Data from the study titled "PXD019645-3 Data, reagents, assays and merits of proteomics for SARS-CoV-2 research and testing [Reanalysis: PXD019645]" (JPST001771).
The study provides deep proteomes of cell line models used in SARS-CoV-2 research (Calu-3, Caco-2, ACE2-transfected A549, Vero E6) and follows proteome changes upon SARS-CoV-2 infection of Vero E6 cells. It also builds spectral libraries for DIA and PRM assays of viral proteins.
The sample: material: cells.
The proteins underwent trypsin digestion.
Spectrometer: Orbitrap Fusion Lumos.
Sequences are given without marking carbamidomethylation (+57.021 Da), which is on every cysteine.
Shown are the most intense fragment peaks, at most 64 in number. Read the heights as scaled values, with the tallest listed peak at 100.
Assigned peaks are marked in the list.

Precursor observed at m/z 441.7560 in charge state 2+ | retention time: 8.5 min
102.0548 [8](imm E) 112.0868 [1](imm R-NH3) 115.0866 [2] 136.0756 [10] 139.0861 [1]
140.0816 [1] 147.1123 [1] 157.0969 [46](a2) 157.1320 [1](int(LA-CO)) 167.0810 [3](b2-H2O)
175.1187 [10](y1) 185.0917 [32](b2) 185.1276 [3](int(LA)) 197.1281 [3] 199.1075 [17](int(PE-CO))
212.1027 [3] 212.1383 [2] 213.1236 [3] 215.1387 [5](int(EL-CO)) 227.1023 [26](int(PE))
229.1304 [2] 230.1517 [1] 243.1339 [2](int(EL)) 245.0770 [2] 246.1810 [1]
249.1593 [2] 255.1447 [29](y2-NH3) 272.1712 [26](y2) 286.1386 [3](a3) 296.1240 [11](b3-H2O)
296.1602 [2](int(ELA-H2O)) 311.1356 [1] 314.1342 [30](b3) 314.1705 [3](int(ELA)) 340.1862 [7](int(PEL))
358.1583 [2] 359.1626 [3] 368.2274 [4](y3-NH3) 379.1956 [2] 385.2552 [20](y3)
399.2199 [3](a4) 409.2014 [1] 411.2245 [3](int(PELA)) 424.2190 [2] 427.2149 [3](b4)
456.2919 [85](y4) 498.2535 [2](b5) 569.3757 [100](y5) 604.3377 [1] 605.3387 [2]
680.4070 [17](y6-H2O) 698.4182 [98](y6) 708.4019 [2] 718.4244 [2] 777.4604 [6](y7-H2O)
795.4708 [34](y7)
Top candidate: SPELALPR (very high)
Modified residues: none; Calculated mass: 881.4971 Da; Explained intensity: 92%; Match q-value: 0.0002; Measured neutral mass: 881.497 Da; Order taken from the database: none